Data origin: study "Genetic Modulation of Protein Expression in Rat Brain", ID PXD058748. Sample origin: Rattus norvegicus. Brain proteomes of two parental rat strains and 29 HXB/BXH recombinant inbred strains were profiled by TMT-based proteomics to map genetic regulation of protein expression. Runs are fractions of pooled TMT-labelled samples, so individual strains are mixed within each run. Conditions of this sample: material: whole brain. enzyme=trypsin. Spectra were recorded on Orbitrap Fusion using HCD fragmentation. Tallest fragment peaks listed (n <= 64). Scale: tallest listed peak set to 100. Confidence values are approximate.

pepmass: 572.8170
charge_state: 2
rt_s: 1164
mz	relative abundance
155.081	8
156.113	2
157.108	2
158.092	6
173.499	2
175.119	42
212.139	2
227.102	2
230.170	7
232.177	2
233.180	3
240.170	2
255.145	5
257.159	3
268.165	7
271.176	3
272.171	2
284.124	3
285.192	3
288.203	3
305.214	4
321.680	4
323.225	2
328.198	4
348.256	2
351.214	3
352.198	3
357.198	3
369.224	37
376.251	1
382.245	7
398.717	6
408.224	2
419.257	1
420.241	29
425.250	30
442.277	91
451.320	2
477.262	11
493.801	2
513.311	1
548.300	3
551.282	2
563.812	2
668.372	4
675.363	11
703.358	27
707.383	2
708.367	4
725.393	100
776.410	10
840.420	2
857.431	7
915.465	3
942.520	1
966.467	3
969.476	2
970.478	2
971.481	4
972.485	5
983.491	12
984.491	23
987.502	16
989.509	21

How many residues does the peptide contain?
A total of 8 residues.

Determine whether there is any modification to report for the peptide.
Yes. What should be reported: a TMTpro tag on the N-terminus.

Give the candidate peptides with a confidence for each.
- [TMTpro]-DGPEPGLR - good, 90%

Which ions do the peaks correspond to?
int(GP) = 155.081 | y1-H2O = 157.108 | y1-NH3 = 158.092 | y1 = 175.119 | int(PE) = 227.102 | int(PGL) = 268.165 | y2-NH3 = 271.176 | int(GPE) = 284.124 | y2 = 288.203 | whole tag = 305.214 | y3-NH3 = 328.198 | b1 = 420.241 | y4-NH3 = 425.250 | y4 = 442.277 | b2 = 477.262 | parent-H2O++ = 563.812 | y6 = 668.372 | a4 = 675.363 | b4 = 703.358 | y7-H2O = 707.383 | y7-NH3 = 708.367 | y7 = 725.393 | b6 = 857.431